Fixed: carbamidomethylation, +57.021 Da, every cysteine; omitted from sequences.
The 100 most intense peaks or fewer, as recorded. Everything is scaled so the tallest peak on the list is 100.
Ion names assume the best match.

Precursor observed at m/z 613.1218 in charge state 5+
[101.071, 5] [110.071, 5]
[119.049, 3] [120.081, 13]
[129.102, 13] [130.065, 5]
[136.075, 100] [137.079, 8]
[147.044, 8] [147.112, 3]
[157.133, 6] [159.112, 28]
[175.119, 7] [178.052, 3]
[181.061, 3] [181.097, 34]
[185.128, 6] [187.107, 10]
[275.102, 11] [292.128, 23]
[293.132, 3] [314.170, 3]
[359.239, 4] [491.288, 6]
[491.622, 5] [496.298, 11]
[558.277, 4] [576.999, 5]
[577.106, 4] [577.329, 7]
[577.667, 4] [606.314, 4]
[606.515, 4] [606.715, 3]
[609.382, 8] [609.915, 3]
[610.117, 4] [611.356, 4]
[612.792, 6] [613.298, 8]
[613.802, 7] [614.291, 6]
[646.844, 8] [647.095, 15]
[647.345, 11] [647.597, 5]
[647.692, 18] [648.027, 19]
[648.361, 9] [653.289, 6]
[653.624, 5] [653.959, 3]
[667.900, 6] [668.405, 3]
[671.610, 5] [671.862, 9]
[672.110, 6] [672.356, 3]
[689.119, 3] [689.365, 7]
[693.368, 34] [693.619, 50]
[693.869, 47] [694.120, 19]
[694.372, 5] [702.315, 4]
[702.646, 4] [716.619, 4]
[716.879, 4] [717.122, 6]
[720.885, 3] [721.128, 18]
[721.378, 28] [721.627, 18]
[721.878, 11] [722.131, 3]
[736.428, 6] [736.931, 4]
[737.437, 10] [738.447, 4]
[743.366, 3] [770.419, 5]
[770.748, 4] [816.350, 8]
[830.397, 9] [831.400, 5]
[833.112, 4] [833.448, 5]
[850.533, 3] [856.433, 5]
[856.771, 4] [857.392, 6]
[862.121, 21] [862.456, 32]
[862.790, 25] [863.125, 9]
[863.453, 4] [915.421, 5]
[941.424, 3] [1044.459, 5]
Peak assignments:
* 175.12 = y1
* 359.24 = y3
* 496.30 = y4
* 609.38 = y5
* 737.44 = y6
* 611.36 = y10++
* 667.90 = y11++
* 736.43 = y12++
* 491.29 = y12+++
* 577.00 = y14+++
* 647.69 = y16+++
* 770.42 = y19+++
* 833.11 = y21+++
* 862.12 = y22+++
* 292.13 = b2
* 275.10 = b2-NH3
* 101.07 = Q immonium
* 110.07 = H immonium
* 136.08 = Y immonium
* 137.08 = Y immonium isotope
* 293.13 = b2 isotope
* 491.62 = y12+++ isotope
* 577.33 = y14+++ isotope
* 577.67 = y14+++ 2nd isotope
* 648.03 = y16+++ isotope
* 648.36 = y16+++ 2nd isotope
* 668.41 = y11++ isotope
* 736.93 = y12++ isotope
* 738.45 = y6 isotope
* 770.75 = y19+++ isotope
* 833.45 = y21+++ isotope
* 862.46 = y22+++ isotope
* 862.79 = y22+++ 2nd isotope
* 863.13 = y22+++ 3rd isotope
Interpretation: YQSVSSTPRDPDKEHLENKLQIHLAR (prob. 0.99)
Modifications: none; Precursor mass error: -0.5 ppm; Share of listed intensity explained: 40%; Protein match: Spermatogenesis-associated protein 31E1 (SPATA31E1, Q6ZUB1); Location: 746-771; Organism: Homo sapiens; Neutral mass: 3060.573 Da; Residues the ladder does not order: Y1-Q2, S3-V4, S6-T7, P8-D10, P11-D12, K13-E14, E17-L20, L24-A25

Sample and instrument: Sample: Homo sapiens. Recorded for this sample: material: ejaculated spermatozoa. Digest: trypsin. Ions fragmented via HCD.